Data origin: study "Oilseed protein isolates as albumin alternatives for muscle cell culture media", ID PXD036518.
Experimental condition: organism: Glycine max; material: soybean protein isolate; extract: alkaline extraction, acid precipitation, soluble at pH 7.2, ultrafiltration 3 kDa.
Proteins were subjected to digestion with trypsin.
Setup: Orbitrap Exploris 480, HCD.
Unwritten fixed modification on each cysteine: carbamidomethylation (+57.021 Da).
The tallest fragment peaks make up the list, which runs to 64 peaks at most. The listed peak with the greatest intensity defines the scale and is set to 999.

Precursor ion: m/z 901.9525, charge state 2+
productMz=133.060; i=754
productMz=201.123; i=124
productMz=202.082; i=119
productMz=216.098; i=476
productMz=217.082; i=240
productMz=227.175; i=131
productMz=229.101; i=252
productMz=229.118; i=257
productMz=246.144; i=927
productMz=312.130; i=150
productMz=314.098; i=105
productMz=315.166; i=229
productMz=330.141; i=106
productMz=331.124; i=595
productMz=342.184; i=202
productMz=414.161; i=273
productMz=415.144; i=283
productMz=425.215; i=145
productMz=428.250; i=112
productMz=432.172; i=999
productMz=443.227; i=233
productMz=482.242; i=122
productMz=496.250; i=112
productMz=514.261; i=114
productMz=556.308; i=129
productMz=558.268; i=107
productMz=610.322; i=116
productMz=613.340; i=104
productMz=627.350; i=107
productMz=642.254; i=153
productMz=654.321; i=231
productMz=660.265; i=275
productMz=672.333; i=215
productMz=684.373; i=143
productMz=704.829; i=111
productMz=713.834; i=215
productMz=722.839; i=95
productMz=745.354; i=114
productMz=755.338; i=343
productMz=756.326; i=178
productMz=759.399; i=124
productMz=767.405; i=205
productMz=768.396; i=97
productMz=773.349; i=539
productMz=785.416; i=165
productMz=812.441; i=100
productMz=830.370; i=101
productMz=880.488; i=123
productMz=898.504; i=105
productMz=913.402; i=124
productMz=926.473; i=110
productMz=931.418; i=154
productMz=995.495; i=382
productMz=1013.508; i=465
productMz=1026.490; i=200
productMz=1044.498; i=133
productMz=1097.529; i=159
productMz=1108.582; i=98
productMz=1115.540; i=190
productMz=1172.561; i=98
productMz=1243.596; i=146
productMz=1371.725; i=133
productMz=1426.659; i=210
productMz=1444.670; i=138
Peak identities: 133.060: y1 +N, 246.144: y2 +L, 759.399: y8, 1371.725: y14, 216.098: b2 +TN, 331.124: b3 +D, 432.172: b4 +T, 660.265: b6 +PM, 773.349: b7 +I, 830.370: b8 +G, 931.418: b9 +T, 1044.498: b10 +L, 1115.540: b11 +A, 1172.561: b12 +G, 1243.596: b13 +A, 1444.670: b15 +NS, 229.118: y2-NH3, 428.250: y4-H2O, 314.098: b3-NH3, 414.161: b4-H2O, 415.144: b4-NH3, 642.254: b6-H2O, 755.338: b7-H2O, 756.326: b7-NH3, 913.402: b9-H2O, 1026.490: b10-H2O, 1097.529: b11-H2O, 1426.659: b15-H2O, 745.354: a7, 201.123: int(SL), 202.082: int(NS), 217.082: int(DT), 227.175: int(LL), 229.101: int(PM), 315.166: int(NSL), 330.141: int(GANS), 342.184: int(PMI), 613.340: int(PMIGTL)
Ranking:
- TNDTPMIGTLAGANSLLN (confidence 99%)
Formula: C75H127N21O28S
Calculated mass: 1801.8880 Da
Mass error: +1.3 ppm
Intensity explained: 70%
Cleavages seen: 14 of 17
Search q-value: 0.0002
Protein match: Glycinin G1 (GY1, P04776)
Residues: 436-453
Cleavage: one end was not made by the enzyme
Order not shown by the fragments: T1-N2, P5-M6, N14-S15